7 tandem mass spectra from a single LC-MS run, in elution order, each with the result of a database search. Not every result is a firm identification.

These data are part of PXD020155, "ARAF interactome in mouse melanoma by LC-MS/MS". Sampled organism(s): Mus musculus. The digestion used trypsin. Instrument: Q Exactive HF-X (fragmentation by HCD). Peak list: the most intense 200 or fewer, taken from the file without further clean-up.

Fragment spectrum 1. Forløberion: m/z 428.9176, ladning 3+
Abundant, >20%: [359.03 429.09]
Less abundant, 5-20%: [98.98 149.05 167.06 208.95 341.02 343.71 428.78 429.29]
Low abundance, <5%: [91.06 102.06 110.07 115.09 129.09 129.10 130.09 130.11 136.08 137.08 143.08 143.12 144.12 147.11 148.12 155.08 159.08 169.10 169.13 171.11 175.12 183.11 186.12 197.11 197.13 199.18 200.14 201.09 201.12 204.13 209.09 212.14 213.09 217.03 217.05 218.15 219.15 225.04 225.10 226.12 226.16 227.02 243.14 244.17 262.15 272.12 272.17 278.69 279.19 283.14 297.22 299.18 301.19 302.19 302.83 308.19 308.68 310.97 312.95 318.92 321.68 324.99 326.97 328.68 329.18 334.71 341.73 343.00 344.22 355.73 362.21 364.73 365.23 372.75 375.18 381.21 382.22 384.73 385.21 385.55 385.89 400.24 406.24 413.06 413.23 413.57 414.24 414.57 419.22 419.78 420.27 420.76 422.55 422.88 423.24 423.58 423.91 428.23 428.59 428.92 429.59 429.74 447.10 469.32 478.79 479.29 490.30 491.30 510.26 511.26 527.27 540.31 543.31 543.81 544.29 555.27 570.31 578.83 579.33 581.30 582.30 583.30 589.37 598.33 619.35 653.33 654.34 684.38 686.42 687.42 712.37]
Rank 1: KAETIGEKRPR (0.60); or KSQHKYVIGPK (0.10)
Different peptides fit this precursor.
Peak annotations (top candidate): imm. E = 102.06, y1+ = 175.12, b2-NH3+ = 183.11, b2+ = 200.14, y2+ = 272.17, y4++ = 278.69, y4++ 13C = 279.19, a3+ = 301.19, b3+ = 329.18, precursor-NH3+++ = 423.24, precursor-NH3+++ 13C = 423.58, precursor-NH3+++ 13C2 = 423.91, precursor+++ = 428.92, y8++ = 478.79, y8++ 13C = 479.29, b5+ = 543.31, y10-NH3++ = 570.31, y10++ = 578.83, y10++ 13C = 579.33

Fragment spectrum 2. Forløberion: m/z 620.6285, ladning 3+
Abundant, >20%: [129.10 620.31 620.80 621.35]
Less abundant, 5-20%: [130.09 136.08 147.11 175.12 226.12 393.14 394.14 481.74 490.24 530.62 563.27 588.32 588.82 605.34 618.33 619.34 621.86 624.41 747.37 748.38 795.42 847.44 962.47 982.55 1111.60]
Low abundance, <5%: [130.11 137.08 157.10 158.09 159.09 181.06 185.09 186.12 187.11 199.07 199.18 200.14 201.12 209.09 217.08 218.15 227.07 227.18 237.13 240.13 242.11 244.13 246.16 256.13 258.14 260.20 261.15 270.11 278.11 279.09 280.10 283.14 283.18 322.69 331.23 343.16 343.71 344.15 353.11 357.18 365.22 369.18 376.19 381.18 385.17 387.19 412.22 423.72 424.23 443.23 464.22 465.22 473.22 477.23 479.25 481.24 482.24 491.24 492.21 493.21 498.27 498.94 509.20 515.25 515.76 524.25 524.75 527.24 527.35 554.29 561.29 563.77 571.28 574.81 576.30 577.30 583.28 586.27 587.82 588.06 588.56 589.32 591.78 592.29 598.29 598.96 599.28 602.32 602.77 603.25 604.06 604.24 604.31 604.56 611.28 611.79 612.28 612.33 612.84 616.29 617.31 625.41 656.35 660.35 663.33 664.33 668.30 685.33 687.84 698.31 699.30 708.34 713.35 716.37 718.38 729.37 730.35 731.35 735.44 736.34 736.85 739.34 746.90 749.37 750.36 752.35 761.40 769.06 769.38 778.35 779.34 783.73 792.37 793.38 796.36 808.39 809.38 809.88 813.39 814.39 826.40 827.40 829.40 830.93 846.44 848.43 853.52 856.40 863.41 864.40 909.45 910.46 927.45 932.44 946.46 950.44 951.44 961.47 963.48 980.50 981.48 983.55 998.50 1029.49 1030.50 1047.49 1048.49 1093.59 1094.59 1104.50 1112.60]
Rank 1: VGTNAQNAGPSAESVSENK (0.99)
Modifications: none
Peak annotations: a2+ = 129.10, y1-NH3+ = 130.09, a2+ 13C = 130.11, y1+ = 147.11, b2+ = 157.10, int(AGP) = 226.12, b3-H2O+ = 240.13, int(GPS) = 242.11, y2-NH3+ = 244.13, int(PSA) = 256.13, b3+ = 258.14, y2+ = 261.15, int(PSAE) = 385.17, b5+ = 443.23, y4+ = 477.23, y10++ = 524.25, y10++ 13C = 524.75, b6+ = 571.28, y5+ = 576.30, y6+ = 663.33, y6+ 13C = 664.33, b7-NH3+ = 668.30, b7+ = 685.33, y15-NH3++ = 736.34, y15-NH3++ 13C = 736.85, b8-NH3+ = 739.34, y7+ = 792.37, y7+ 13C = 793.38, b9-NH3+ = 796.36, b9+ = 813.39, y8+ = 863.41, y9-H2O+ = 932.44, y9+ = 950.44, y9+ 13C = 951.44, y10-H2O+ = 1029.49, y10-H2O+ 13C = 1030.50, y10+ = 1047.49, y10+ 13C = 1048.49, y11+ = 1104.50
Probable co-eluting peptide: KEETQPPVALK [z=2] - y2+ = 260.20, y3+ = 331.23, b3+ = 387.19, y5+ = 527.35, b5+ = 616.29, y6+ = 624.41, b6+ = 713.35, y8+ = 853.52, b9+ = 980.50, y9+ = 982.55, b10+ = 1093.59, y10+ = 1111.60

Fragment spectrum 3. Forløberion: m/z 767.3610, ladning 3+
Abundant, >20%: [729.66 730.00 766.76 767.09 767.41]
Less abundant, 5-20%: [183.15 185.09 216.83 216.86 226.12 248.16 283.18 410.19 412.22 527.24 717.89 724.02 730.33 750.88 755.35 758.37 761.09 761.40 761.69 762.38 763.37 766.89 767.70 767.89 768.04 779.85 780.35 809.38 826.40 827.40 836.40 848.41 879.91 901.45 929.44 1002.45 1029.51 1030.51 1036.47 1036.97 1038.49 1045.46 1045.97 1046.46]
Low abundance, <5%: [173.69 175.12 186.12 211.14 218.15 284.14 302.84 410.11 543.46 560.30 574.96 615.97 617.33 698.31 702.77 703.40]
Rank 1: LPSEDSLSSASTSHSENSVHTK (0.90)
Modifications: none
Peak annotations: a2+ = 183.15, b2+ = 211.14, y2+ = 248.16, y21+++ = 729.66, y21+++ 13C = 730.00, y21+++ 13C2 = 730.33, precursor-NH3+++ = 761.69, y15++ = 779.85, y15++ 13C = 780.35, y16++ = 836.40, y17++ = 879.91, y8+ = 901.45, y20-H2O++ = 1036.47, y20-H2O++ 13C = 1036.97, y9+ = 1038.49, y20++ = 1045.46, y20++ 13C = 1045.97, y20++ 13C2 = 1046.46

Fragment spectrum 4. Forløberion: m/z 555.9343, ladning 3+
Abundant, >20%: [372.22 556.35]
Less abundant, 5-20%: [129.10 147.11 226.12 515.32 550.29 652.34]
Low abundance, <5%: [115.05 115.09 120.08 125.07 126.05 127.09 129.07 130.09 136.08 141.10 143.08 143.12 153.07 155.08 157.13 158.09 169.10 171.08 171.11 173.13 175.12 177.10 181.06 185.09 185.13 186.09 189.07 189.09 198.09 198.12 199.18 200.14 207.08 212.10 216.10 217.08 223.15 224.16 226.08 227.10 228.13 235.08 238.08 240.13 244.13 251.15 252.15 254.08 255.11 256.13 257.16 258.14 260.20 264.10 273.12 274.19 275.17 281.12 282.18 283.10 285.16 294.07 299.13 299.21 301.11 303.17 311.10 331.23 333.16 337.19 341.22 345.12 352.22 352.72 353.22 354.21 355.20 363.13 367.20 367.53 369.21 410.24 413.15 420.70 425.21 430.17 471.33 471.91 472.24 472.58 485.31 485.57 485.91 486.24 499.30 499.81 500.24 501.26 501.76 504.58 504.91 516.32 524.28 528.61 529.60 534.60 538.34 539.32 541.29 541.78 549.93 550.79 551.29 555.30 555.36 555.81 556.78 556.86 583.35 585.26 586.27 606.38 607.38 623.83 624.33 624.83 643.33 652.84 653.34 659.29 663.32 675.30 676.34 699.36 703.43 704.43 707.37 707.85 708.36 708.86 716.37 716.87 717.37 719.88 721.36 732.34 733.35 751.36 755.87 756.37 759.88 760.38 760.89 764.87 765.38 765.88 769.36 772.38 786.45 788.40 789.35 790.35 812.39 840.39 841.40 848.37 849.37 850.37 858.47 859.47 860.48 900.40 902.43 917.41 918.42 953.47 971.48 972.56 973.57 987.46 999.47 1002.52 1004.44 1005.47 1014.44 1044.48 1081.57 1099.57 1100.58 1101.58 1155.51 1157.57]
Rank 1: M[Oxidation]SQGFPSERDPSALK (0.99)
Modifications: oxidation on M1
Peak annotations: imm. F = 120.08, y1-H2O+ = 129.10, y1-NH3+ = 130.09, y1+ = 147.11, b2-CH4SO+ = 171.08, a2+ = 207.08, b2+ = 235.08, int(SQG-H2O) = 255.11, int(PSA) = 256.13, y2+ = 260.20, int(SQG) = 273.12, b3-CH4SO+ = 299.13, y3+ = 331.23, int(QGF) = 333.16, b3-H2O+ = 345.12, b3+ = 363.13, int(PSAL) = 369.21, y5+ = 515.32, y5+ 13C = 516.32, precursor-CH4SO+++ = 534.60, y10-H2O++ = 541.29, y10-NH3++ = 541.78, precursor-H2O+++ = 549.93, y10++ = 550.29, y10++ 13C = 550.79, y10++ 13C2 = 551.29, int(PSERD) = 585.26, int(PSERD) 13C = 586.27, y11++ = 623.83, y11++ 13C = 624.33, y11++ 13C2 = 624.83, y12-H2O++ = 643.33, y12++ = 652.34, y12++ 13C = 652.84, y12++ 13C2 = 653.34, y13-H2O++ = 707.37, y13-NH3++ = 707.85, y13-NH3++ 13C = 708.36, y13-NH3++ 13C2 = 708.86, y13++ = 716.37, y13++ 13C = 716.87, y13++ 13C2 = 717.37, y14-NH3++ = 751.36, y14++ = 759.88, y14++ 13C = 760.38, y14++ 13C2 = 760.89, y7+ = 786.45, y9+ = 1002.52, y10-H2O+ = 1081.57, y10+ = 1099.57, y10+ 13C = 1100.58, y10+ 13C2 = 1101.58

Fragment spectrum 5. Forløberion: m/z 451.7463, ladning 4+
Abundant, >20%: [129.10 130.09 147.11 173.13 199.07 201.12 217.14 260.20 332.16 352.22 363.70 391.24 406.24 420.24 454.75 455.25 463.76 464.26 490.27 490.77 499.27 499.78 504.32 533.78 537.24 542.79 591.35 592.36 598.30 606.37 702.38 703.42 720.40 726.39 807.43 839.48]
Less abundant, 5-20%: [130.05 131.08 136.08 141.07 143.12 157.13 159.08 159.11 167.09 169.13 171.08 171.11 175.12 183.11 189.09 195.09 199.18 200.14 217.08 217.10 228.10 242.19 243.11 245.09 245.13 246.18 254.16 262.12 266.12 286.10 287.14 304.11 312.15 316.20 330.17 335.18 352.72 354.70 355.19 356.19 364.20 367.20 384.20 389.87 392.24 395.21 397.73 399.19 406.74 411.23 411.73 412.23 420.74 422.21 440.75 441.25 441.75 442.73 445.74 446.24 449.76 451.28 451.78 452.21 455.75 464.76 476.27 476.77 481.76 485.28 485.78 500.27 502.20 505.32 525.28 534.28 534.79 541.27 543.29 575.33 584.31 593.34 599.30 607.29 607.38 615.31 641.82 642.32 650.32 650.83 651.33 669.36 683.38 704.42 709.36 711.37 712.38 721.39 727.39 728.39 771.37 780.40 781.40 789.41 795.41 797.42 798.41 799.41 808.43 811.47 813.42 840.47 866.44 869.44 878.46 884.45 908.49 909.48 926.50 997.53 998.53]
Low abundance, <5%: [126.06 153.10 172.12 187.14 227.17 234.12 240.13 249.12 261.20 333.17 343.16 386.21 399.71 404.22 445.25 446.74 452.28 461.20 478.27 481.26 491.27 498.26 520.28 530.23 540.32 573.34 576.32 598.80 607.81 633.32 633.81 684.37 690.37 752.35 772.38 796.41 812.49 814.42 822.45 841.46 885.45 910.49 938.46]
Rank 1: KPRGTEGLSASESLMLK (0.99)
Modifications: none
Peak annotations: y1-H2O+ = 129.10, y1-NH3+ = 130.09, int(GT-CO) = 131.08, int(GT-H2O) = 141.07, int(GL-CO) = 143.12, y1+ = 147.11, int(GT) = 159.08, int(GL) = 171.11, int(LS-CO) = 173.13, int(LS-H2O) = 183.11, int(SE-CO) = 189.09, int(SE-H2O) = 199.07, int(LS) = 201.12, int(SE) = 217.08, int(LM-CO) = 217.14, y2-H2O+ = 242.19, int(LM) = 245.13, y2+ = 260.20, y2+ 13C = 261.20, int(SES-H2O) = 286.10, int(SES) = 304.11, int(ESL-H2O) = 312.15, int(ESL) = 330.17, int(SLM) = 332.16, int(SLM) 13C = 333.17, b6++ = 335.18, b7-H2O++ = 354.70, b7-NH3++ = 355.19, b7++ = 363.70, b7++ 13C = 364.20, y3+ = 391.24, y3+ 13C = 392.24, y7-H2O++ = 395.21, y7++ = 404.22, b8-H2O++ = 411.23, b8-NH3++ = 411.73, int(PRGT) = 412.23, b8++ = 420.24, b8++ 13C = 420.74, int(SLML) = 445.25, b9-H2O++ = 454.75, b9-H2O++ 13C = 455.25, b9-H2O++ 13C2 = 455.75, int(ESLM) = 461.20, b9++ = 463.76, b9++ 13C = 464.26, b10-H2O++ = 490.27, b10-H2O++ 13C = 490.77, b10-H2O++ 13C2 = 491.27, b10++ = 499.27, b10++ 13C = 499.78, b10++ 13C2 = 500.27, y4+ = 504.32, y4+ 13C = 505.32, b11-H2O++ = 533.78, b11-H2O++ 13C = 534.28, b11-H2O++ 13C2 = 534.79, b5+ = 540.32, int(PRGTE) = 541.27, b11++ = 542.79, b11++ 13C = 543.29, y5-H2O+ = 573.34, y5+ = 591.35, y5+ 13C = 592.36, b13-H2O++ = 641.82, b13-H2O++ 13C = 642.32, y6-H2O+ = 702.38, b7-NH3+ = 709.36, y6+ = 720.40, b7+ = 726.39, b7+ 13C = 727.39, b7+ 13C2 = 728.39, y7-H2O+ = 789.41, y7+ = 807.43, b8-NH3+ = 822.45, b8+ = 839.48, y8+ = 878.46, b9-H2O+ = 908.49, b9-NH3+ = 909.48, b9+ = 926.50

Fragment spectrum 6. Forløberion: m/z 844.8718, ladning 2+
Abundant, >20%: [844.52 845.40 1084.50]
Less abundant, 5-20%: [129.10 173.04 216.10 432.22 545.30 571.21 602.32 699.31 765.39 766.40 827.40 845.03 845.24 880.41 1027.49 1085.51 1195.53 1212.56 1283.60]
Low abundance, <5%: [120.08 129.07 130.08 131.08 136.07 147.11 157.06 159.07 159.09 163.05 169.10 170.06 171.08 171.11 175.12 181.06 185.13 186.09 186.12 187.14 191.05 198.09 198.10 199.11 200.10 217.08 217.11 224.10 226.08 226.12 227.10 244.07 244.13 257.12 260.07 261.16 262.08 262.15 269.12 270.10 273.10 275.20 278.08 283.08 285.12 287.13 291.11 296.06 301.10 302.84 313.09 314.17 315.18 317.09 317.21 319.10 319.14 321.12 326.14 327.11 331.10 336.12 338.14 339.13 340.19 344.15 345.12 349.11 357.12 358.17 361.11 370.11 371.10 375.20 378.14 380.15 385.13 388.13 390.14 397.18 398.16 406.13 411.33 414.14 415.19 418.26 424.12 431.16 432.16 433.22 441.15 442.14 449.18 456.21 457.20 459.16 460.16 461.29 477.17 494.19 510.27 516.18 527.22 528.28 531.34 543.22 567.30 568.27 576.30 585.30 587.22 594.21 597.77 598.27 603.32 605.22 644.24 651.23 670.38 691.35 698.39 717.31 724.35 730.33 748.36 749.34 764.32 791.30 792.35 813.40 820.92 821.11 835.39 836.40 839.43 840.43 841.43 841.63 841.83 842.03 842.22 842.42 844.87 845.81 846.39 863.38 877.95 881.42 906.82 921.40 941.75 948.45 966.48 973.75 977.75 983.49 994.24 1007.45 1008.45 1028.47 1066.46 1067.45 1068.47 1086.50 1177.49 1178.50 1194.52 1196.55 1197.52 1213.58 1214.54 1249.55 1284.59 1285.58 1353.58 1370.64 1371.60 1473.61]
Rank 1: GASCSAQGFDYGLGNNK (0.99)
Modifications: none
Peak annotations: imm. F = 120.08, b2+ = 129.07, y1-H2O+ = 129.10, y1-NH3+ = 130.08, int(AS-CO) = 131.08, imm. Y = 136.07, y1+ = 147.11, int(AS) = 159.07, int(SC-CO) = 163.05, int(GL) = 171.11, int(SC-H2O) = 173.04, int(QG) = 186.09, int(SC) = 191.05, b3-H2O+ = 198.09, int(AQ) = 200.10, b3+ = 216.10, int(ASC-H2O) = 244.07, y2-NH3+ = 244.13, int(AQG) = 257.12, y2+ = 261.16, int(ASC) = 262.08, int(SAQ-H2O) = 269.12, int(SCS) = 278.08, int(SAQ) = 287.13, a4+ = 291.11, b4-H2O+ = 301.10, b4+ = 319.10, int(DYG) = 336.12, int(SAQG) = 344.15, int(ASCS) = 349.11, y3-NH3+ = 358.17, y3+ = 375.20, b5-H2O+ = 388.13, y4-NH3+ = 415.19, y4+ = 432.22, b6-H2O+ = 459.16, b6+ = 477.17, y5-NH3+ = 528.28, y5+ = 545.30, y6-NH3+ = 585.30, b7-H2O+ = 587.22, y11-H2O++ = 597.77, y11-NH3++ = 598.27, y6+ = 602.32, y6+ 13C = 603.32, b7+ = 605.22, b8-H2O+ = 644.24, y7-NH3+ = 748.36, y7+ = 765.39, y7+ 13C = 766.40, precursor++ = 844.87, y8-NH3+ = 863.38, y8+ = 880.41, y8+ 13C = 881.42, y9+ = 1027.49, y10+ = 1084.50, y10+ 13C = 1085.51, y11-NH3+ = 1195.53, y11-NH3+ 13C = 1196.55, y11+ = 1212.56, y12+ = 1283.60, y13+ = 1370.64

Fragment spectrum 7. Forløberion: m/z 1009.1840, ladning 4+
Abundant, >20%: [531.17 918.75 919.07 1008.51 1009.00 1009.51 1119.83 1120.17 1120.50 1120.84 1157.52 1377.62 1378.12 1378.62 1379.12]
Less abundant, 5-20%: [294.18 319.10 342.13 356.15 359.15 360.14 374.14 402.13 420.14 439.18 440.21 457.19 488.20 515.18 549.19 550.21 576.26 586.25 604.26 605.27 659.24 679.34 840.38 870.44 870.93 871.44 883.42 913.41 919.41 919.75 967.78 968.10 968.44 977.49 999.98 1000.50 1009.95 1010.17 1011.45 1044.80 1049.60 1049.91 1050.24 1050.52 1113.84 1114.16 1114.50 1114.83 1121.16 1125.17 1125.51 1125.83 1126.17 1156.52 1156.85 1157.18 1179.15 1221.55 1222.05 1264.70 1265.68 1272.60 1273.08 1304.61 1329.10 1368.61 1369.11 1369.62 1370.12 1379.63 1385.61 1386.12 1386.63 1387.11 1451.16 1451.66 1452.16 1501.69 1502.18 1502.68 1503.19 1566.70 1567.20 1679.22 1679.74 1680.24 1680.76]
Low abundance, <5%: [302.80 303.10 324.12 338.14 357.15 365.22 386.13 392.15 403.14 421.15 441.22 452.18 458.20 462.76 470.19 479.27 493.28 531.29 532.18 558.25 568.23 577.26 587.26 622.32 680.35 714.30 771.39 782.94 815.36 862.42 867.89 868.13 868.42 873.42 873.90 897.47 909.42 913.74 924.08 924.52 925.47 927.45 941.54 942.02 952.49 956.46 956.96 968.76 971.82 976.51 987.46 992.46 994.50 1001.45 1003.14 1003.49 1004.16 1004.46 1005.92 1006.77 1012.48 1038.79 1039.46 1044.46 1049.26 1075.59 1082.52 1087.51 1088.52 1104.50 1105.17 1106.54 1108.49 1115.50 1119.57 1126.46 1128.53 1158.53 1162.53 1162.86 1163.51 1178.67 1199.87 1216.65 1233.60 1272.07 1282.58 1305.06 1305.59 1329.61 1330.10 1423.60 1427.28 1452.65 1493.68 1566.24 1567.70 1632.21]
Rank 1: [Acetyl]-M[Oxidation]ETEQPEETFPNTETNGEFGKRPAEDMEEEQAFK (0.90)
Modifications: acetylation on the N-terminus and oxidation on M1
Peak annotations: y2+ = 294.18, b2+ = 319.10, b3-CH4SO+ = 356.15, b3-CH4SO+ 13C = 357.15, int(TEQ) = 359.15, y3+ = 365.22, a3+ = 392.15, b3-H2O+ = 402.13, b3+ = 420.14, b3+ 13C = 421.15, int(PEET) = 457.19, int(PEET) 13C = 458.20, int(ETEQ) = 488.20, y4+ = 493.28, b4-H2O+ = 531.17, b4-H2O+ 13C = 532.18, b4+ = 549.19, int(PEETF) = 604.26, int(PEETF) 13C = 605.27, y5+ = 622.32, b5-H2O+ = 659.24, y15-H2O++ = 873.90, y24+++ = 918.75, y16++ = 956.46, y25+++ = 967.78, y25+++ 13C = 968.10, y25+++ 13C2 = 968.44, y26+++ = 1001.45, y8+ = 1011.45, y17-NH3++ = 1012.48, y27+++ = 1044.46, y27+++ 13C = 1044.80, y29+++ = 1119.83, y29+++ 13C = 1120.17, y29+++ 13C2 = 1120.50, y29+++ 13C3 = 1120.84, y9+ = 1126.46, y30+++ = 1162.53, y21++ = 1221.55, y21++ 13C = 1222.05, y22++ = 1272.07, y23++ = 1329.10, y23++ 13C = 1329.61, y23++ 13C2 = 1330.10, y24-H2O++ = 1368.61, y24-NH3++ = 1369.11, y24-NH3++ 13C = 1369.62, y24-NH3++ 13C2 = 1370.12, y24++ = 1377.62, y24++ 13C = 1378.12, y24++ 13C2 = 1378.62, y24++ 13C3 = 1379.12, y12+ = 1423.60, y25++ = 1451.16, y25++ 13C = 1451.66, y25++ 13C2 = 1452.16, y25++ 13C3 = 1452.65, y26++ = 1501.69, y26++ 13C = 1502.18, y26++ 13C2 = 1502.68, y26++ 13C3 = 1503.19, y29++ = 1679.22